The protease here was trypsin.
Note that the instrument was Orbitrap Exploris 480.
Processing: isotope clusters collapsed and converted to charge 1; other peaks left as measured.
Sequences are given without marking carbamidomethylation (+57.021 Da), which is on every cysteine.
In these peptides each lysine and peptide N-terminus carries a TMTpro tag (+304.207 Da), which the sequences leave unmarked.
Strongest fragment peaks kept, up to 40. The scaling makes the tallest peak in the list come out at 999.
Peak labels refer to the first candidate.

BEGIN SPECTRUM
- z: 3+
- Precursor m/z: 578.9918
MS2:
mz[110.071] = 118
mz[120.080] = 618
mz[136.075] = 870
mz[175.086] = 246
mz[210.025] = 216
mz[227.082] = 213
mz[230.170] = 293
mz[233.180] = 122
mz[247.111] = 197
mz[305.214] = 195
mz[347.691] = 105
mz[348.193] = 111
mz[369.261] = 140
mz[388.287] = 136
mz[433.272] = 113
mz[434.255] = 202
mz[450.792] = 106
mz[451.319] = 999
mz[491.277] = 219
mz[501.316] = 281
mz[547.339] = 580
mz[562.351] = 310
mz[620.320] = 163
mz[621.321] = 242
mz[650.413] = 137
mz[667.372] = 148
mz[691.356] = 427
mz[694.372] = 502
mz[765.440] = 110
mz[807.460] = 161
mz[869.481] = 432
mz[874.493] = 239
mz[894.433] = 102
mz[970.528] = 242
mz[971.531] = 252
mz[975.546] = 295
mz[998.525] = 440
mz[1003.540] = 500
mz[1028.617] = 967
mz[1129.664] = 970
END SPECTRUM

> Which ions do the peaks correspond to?
451.32 y1 +K
650.41 y3 +AQ
765.44 y4 +D
434.26 b1 +E
547.34 b2 +I
694.37 b3 +M[Oxidation]
807.46 b4 +L
970.53 b5 +Y
562.35 y2-NH3
136.08 imm(Y)
305.21 whole tag
971.53 b5 M+1

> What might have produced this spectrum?
EIM[Oxidation]LYDAQK, probability 99%

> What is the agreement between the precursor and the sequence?
The m/z calculates to 578.9912, so the error is +1.0 ppm.

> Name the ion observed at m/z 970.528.
m/z 970.528 is due to b5, that is, the first 5 residues (EIMLY), charge 1+.

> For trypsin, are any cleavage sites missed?
The peptide contains none.

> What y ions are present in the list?
y1, y3 and y4.